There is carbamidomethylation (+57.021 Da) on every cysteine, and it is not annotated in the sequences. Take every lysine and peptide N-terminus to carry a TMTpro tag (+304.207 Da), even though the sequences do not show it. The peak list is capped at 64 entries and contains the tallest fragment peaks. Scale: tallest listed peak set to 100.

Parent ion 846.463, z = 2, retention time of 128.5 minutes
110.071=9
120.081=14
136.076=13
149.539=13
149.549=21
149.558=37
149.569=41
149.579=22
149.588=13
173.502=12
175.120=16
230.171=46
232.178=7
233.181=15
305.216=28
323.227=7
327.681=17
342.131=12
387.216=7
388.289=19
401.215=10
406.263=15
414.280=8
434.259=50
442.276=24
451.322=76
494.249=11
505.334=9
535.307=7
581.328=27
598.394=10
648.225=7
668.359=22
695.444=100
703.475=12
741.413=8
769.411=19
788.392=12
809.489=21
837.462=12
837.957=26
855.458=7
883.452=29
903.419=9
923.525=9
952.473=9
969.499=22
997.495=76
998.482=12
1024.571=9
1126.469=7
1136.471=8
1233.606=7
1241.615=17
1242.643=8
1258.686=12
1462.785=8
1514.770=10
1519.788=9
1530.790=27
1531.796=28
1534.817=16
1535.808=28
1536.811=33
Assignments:
mz,ion
451.322,y(1)
598.394,y(2)
695.444,y(3)
809.489,y(4)
923.525,y(5)
1024.571,y(6)
1258.686,y(8)
434.259,b(1)
581.328,b(2)
668.359,b(3)
769.411,b(4)
883.452,b(5)
997.495,b(6)
1241.615,b(8)
406.263,a(1)
741.413,a(4)
855.458,a(5)
969.499,a(6)
837.462,precursor-H2O^2
837.957,precursor-NH3^2
120.081,imm. F
305.216,whole tag
Best hit: EFSTNNPFK
ID confidence: confident, 99%
From protein: Chromodomain-helicase-DNA-binding protein 4 (Chd4, Q6PDQ2); Protein's organism: Mus musculus

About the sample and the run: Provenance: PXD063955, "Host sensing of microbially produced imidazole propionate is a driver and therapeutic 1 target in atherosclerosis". The sample was obtained from Mus musculus. Digestion enzyme: trypsin. MS/MS on Orbitrap Fusion, fragmentation by HCD.